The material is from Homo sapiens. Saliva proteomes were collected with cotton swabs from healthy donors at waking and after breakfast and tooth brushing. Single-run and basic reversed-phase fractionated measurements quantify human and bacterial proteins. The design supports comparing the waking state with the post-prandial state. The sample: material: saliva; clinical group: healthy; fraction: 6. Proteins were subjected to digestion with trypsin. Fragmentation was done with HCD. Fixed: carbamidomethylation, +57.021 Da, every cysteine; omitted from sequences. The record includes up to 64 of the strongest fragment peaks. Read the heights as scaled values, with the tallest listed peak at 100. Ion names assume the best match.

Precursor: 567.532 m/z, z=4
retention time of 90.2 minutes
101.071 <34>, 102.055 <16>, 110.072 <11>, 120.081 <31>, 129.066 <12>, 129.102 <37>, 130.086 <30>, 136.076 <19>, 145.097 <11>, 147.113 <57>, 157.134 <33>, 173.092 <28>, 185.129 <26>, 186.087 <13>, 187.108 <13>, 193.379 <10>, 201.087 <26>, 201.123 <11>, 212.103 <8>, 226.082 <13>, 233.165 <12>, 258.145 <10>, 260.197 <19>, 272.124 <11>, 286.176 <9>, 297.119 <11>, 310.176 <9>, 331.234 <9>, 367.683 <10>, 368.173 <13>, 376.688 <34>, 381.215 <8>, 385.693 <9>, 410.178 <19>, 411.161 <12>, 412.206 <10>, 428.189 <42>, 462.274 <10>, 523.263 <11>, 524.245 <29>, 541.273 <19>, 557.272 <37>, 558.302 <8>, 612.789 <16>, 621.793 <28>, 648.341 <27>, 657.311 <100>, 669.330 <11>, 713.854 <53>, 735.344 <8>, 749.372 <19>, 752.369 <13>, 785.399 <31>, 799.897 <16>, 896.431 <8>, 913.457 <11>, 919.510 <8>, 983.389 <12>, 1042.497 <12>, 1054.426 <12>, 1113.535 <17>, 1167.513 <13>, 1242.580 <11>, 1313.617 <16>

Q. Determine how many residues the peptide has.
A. Residues: 21.

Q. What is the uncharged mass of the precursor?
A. Subtract 1.00728 from the m/z and multiply the result by 4: 2266.099 Da.

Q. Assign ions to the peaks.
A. y1 +K 147.113, y2 +L 260.197, y3 +A 331.234, y4 +M 462.274, y6 +GE 648.341, y7 +H 785.399, y8 +Q 913.457, y9 +E 1042.497, y10 +A 1113.535, y10(2+) 557.272, y11 +E 1242.580, y11(2+) 621.793, y12 +A 1313.617, y12(2+) 657.311, y13(2+) +I 713.854, y14(2+) +A 749.372, y15(2+) +T 799.897, b4 428.189, b5 +L 541.273, b6 +Q 669.330, y1-H2O 129.102, y1-NH3 130.086, y8-NH3 896.431, y11-H2O(2+) 612.789, b2-NH3 226.082, b3-NH3 297.119, b4-H2O 410.178, b4-NH3 411.161, b5-H2O 523.263, b5-NH3 524.245, b7-H2O 752.369, a1 101.071, internal TA-CO 145.097, internal AI-CO 157.134, internal TA 173.092, internal AI 185.129, internal NA 186.087, internal AE 201.087, internal AEA 272.124, internal TAI 286.176, imm E 102.055, imm H 110.072

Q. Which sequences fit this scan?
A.
#1 QNANLQTAIAEAEQHGEMALK [very strong, 99%]

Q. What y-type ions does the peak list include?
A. y1, y2, y3, y4, y6, y7, y8, y9, y10, y11, y12, y13, y14 and y15.